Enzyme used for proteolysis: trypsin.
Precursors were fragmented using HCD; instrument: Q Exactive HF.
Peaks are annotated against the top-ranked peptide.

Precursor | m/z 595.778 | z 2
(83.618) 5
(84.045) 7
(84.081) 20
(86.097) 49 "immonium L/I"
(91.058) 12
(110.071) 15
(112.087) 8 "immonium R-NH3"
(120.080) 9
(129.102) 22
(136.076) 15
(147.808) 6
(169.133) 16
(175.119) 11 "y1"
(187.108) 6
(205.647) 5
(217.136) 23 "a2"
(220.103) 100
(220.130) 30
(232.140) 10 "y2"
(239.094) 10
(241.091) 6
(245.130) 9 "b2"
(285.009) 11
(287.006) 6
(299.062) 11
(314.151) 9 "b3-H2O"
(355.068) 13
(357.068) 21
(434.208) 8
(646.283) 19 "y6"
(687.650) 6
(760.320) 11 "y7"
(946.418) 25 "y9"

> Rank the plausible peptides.
1. IMSVNPDSDGR (99%)

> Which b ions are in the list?
b2.

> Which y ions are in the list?
y1, y2, y6, y7 and y9.

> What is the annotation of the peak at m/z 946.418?
Ion y9 is the peak at m/z 946.418: the last 9 residues (SVNPDSDGR), charge 1+.